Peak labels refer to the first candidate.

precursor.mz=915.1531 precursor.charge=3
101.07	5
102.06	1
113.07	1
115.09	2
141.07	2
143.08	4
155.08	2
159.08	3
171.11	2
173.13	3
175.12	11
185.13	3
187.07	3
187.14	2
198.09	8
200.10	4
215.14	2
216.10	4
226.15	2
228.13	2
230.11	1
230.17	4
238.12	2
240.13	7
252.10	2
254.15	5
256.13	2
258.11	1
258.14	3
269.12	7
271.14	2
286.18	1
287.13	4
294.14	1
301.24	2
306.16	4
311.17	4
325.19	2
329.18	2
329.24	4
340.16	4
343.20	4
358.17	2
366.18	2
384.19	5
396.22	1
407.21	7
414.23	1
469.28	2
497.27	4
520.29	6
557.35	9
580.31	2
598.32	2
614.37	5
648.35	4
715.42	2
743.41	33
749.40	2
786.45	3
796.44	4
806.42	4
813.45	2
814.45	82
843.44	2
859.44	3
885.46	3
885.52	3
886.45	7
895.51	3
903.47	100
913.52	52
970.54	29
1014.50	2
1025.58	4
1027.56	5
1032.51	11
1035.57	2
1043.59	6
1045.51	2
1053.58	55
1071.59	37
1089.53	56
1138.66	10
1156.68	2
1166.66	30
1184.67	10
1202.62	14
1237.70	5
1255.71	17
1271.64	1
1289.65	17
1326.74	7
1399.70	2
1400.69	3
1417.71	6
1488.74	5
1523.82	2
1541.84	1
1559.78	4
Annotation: 175.12 = y1+ +R | 306.16 = y2+ +M | 407.21 = y3+ +T | 520.29 = y4+ +L | 648.35 = y5+ +Q | 749.40 = y6+ +T | 806.42 = y7+ +G | 903.47 = y8+ +P | 1032.51 = y9+ +E | 1089.53 = y10+ +G | 1202.62 = y11+ +I | 1289.65 = y12+ +S | 1417.71 = y13+ +Q | 1488.74 = y14+ +A | 1559.78 = y15+ +A | 329.24 = b1+ +(+229.16)-V | 557.35 = b3+ +EV | 614.37 = b4+ +G | 743.41 = b5+ +E | 814.45 = b6+ +A | 913.52 = b7+ +V | 970.54 = b8+ +G | 1071.59 = b9+ +T | 1184.67 = b10+ +I | 1255.71 = b11+ +A | 1326.74 = b12+ +A | 1541.84 = b14+ +QS | 885.46 = y8-H2O+ | 886.45 = y8-NH3+ | 1014.50 = y9-H2O+ | 1271.64 = y12-H2O+ | 1399.70 = y13-H2O+ | 1400.69 = y13-NH3+ | 796.44 = b6-H2O+ | 895.51 = b7-H2O+ | 1053.58 = b9-H2O+ | 1166.66 = b10-H2O+ | 1237.70 = b11-H2O+ | 1523.82 = b14-H2O+ | 301.24 = a1+ | 715.42 = a5+ | 786.45 = a6+ | 885.52 = a7+ | 1043.59 = a9+ | 1156.68 = a10+ | 115.09 = int AA-CO | 141.07 = int GT-H2O | 143.08 = int AA | 155.08 = int PG | 159.08 = int GT | 171.11 = int AV | 185.13 = int IA | 187.07 = int GE | 187.14 = int TI-CO | 198.09 = int QS-H2O | 200.10 = int AQ | 215.14 = int TI | 216.10 = int QS | 228.13 = int AVG | 230.11 = int TQ | 238.12 = int PGT-H2O | 240.13 = int VGT-H2O | 256.13 = int PGT | 258.11 = int GEA | 258.14 = int VGT | 269.12 = int AQS-H2O | 271.14 = int AAQ | 286.18 = int TIA | 287.13 = int AQS | 311.17 = int QSI-H2O | 325.19 = int TQL-H2O | 329.18 = int QSI | 343.20 = int TQL | 358.17 = int AAQS | 384.19 = int PGTQ | 497.27 = int PGTQL | 598.32 = int PGTQLT | 101.07 = imm. Q | 102.06 = imm. E | 230.17 = whole tag
Top hit: (+229.16)-VEVGEAVGTIAAQSIGEPGTQLTMR
Confidence: 0.99
Mods: a TMT 6/10/11-plex tag on the N-terminus; Theoretical neutral mass: 2742.4425 Da; Precursor error: -1.8 ppm; Share of listed intensity explained: 93%; Backbone bonds with an ion: 23 of 24

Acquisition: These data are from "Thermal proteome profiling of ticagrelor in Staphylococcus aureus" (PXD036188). Species sampled: Staphylococcus aureus. Experimental condition: tmt mix: ticagrelor doses and temperatures (2D thermal proteome profiling). The peptides result from digestion with trypsin. For these measurements the instrument was Q Exactive.